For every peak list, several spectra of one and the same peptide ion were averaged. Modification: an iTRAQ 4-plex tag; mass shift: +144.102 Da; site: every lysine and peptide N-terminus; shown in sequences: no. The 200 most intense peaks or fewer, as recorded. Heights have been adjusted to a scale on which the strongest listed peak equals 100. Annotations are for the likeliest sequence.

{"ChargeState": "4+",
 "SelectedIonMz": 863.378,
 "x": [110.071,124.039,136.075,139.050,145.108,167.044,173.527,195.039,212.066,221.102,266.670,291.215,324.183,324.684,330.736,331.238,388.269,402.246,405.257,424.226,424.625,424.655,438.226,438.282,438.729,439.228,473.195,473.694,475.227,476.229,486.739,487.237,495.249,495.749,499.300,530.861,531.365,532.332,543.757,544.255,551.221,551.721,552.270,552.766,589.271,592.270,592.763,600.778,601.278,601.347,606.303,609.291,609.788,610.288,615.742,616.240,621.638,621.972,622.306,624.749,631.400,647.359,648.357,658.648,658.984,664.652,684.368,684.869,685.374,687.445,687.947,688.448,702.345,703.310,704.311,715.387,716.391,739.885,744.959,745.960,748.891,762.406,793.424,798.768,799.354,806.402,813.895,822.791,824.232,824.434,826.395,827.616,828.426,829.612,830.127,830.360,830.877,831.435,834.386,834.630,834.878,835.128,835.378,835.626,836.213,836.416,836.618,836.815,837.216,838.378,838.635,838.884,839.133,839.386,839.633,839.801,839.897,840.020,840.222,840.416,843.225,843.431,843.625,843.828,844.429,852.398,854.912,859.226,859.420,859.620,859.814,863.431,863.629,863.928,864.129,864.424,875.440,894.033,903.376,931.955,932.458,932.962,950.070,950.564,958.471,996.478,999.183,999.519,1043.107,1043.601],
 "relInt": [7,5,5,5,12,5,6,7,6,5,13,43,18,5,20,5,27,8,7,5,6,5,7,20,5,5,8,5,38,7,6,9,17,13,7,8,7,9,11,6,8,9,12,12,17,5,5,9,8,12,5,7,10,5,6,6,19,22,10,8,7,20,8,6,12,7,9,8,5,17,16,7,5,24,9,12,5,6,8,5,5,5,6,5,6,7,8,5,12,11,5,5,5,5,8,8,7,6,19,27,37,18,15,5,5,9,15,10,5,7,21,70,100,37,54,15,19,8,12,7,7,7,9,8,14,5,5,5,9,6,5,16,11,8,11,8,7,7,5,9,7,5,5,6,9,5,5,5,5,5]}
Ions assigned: 291.22 is y1, 438.28 is y2, 601.35 is y3, 715.39 is y4, 844.43 is y5, 958.47 is y6, 684.37 is y8²⁺, 748.89 is y9²⁺, 806.40 is y10²⁺, 931.96 is y12²⁺, 621.64 is y12³⁺, 996.48 is y13²⁺, 664.65 is y13³⁺, 702.35 is y14³⁺, 475.23 is b3, 589.27 is b4, 703.31 is b5, 739.89 is y9-H2O²⁺, 854.91 is y11-NH3²⁺, 903.38 is b7-H3PO4, 838.88 is p-H3PO4⁴⁺, 110.07 is immonium H, 136.08 is immonium Y, 145.11 is cleaved tag, 476.23 is b3 M+1, 621.97 is y12³⁺ M+1, 622.31 is y12³⁺ M+2, 684.87 is y8²⁺ M+1, 685.37 is y8²⁺ M+2, 704.31 is b5 M+1, 716.39 is y4 M+1, 839.13 is p-H3PO4⁴⁺ M+1, 839.39 is p-H3PO4⁴⁺ M+2, 839.63 is p-H3PO4⁴⁺ M+3, 932.46 is y12²⁺ M+1, 932.96 is y12²⁺ M+2
Assignment: TNDNNMS(+79.97)SEEIEHNDEKHNENYFK
Match probability: 0.60
Alternatives: TNDNNMSS(+79.97)EEIEHNDEKHNENYFK - 0.35

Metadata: The sample material stems from Plasmodium falciparum. Fragmented by HCD.